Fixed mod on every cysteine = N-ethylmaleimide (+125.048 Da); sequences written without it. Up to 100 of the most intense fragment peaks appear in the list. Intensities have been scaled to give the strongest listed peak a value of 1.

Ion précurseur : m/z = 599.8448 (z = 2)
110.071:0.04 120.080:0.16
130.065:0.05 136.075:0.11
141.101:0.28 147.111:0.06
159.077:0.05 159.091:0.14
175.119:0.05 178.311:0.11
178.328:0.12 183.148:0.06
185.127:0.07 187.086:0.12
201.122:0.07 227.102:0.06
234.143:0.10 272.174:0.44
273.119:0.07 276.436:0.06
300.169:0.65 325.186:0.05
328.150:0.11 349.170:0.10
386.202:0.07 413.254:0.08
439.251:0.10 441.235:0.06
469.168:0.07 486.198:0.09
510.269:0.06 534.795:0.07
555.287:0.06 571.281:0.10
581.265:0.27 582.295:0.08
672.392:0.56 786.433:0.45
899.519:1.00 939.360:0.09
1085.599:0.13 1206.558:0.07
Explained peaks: {"y1 +K": 147.111, "y2 +S": 234.143, "y3 +D": 349.170, "y6 +PLL": 672.392, "y7 +N": 786.433, "y8 +L": 899.519, "y9 +W": 1085.599, "b2 +LW": 300.169, "b3 +L": 413.254, "y9-NH3^2": 534.795, "b4-NH3": 510.269, "a2": 272.174, "LNP internal": 325.186, "PLLD internal": 439.251, "immonium W": 159.091}
Peptide call: LWLNPLLDSK (prob. 99%)
Modified residues: none | Molecular formula: C57H91N13O15 | Calculated monoisotopic mass: 1197.6758 Da | Precursor error: -0.6 ppm | Bond coverage: 7 of 9 | Neutral mass: 1197.675 Da | Order not fixed by the main ion series: P5-L7

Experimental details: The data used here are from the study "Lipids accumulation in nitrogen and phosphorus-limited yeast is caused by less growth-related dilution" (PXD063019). Organisms in this study: Yarrowia lipolytica and Rhodotorula toruloides. Recorded for this sample: strain: IFO0880; material: cells; method: label-free data-dependent acquisition, Orbitrap Fusion Lumos. Protease for the digest: trypsin. These are HCD spectra.